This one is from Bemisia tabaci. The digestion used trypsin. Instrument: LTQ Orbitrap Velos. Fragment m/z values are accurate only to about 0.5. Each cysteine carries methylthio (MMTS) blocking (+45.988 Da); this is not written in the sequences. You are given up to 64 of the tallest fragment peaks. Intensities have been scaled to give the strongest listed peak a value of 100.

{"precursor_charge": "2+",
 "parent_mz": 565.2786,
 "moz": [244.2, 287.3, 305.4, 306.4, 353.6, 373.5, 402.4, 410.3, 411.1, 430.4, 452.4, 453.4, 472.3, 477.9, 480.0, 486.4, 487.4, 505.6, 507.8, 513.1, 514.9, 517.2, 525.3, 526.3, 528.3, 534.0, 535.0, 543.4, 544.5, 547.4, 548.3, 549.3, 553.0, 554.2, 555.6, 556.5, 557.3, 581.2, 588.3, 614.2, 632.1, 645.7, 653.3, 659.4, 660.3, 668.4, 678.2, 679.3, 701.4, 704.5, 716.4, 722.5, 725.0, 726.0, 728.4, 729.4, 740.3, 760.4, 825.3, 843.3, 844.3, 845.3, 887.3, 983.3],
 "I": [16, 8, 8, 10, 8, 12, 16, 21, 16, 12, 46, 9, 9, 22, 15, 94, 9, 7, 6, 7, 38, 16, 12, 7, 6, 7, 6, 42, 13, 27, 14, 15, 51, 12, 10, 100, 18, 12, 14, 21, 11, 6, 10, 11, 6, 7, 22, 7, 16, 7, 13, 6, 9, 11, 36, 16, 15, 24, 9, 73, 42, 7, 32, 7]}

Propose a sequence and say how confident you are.
TGKDFEFGTK [99%]

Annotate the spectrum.
* 287.3 = b(3)
* 305.4 = y(3)
* 402.4 = b(4)
* 452.4 = y(4)
* 453.4 = y(4) 13C
* 486.4 = y(8)++
* 514.9 = y(9)++
* 549.3 = b(5)
* 556.5 = precursor-H2O++
* 581.2 = y(5)
* 678.2 = b(6)
* 679.3 = b(6) 13C
* 728.4 = y(6)
* 729.4 = y(6) 13C
* 825.3 = b(7)
* 843.3 = y(7)
* 844.3 = y(7) 13C
* 983.3 = b(9)

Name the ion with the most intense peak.
The peak at m/z 556.5 comes from precursor-H2O++, that is, the whole peptide after loss of water.

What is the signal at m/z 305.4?
Peak at m/z 305.4, assigned y(3): the last 3 residues (GTK), charge 1+.

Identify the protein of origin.
Apolipophorins (BEMITA_LOCUS5570, A0A9P0F084), residues 1256 to 1265 (not unique: other genes encoding it, 1).